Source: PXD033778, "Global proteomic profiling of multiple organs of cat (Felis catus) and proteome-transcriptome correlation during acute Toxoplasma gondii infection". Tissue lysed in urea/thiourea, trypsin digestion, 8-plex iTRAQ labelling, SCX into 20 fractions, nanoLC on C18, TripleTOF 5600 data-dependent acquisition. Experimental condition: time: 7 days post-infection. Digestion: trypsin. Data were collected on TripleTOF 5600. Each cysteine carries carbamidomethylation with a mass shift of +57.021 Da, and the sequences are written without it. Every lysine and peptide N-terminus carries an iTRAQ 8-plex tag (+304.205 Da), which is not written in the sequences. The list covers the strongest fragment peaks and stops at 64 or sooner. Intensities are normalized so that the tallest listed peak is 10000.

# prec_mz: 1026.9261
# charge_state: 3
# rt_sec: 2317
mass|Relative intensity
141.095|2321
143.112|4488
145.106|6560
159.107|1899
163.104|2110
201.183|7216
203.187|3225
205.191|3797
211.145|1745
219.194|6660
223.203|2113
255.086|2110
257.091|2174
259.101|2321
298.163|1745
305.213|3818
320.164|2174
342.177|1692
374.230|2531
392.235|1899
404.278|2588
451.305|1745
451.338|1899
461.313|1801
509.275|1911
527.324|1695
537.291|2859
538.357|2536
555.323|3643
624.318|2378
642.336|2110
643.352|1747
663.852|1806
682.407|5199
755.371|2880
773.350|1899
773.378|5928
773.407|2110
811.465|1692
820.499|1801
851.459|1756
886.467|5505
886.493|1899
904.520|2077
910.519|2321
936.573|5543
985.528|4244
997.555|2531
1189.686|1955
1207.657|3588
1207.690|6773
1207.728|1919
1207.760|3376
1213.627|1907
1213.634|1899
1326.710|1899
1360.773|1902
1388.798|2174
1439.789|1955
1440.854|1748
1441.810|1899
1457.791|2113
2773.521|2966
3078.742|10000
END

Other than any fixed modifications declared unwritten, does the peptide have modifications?
The answer is no.

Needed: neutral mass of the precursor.
First m/z − 1.00728, then × 3: 3077.756 Da.

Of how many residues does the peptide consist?
20 residues in total.

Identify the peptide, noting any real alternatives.
SYSMIVNNLLKPISVEGSSK, probability 0.99

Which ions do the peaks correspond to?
{"cleaved tag": 305.213, "int NNL": 342.177, "b2-18": 537.291, "y2": 538.357, "b3": 642.336, "y4": 682.407, "b4-18": 755.371, "b4": 773.378, "y10^2": 820.499, "b5": 886.467, "y6": 910.519, "b6": 985.528, "y7": 997.555, "y9-18": 1189.686, "y9": 1207.690, "b8": 1213.627, "b9": 1326.710, "b10": 1439.789}

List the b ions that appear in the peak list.
b3, b4, b5, b6, b8, b9 and b10.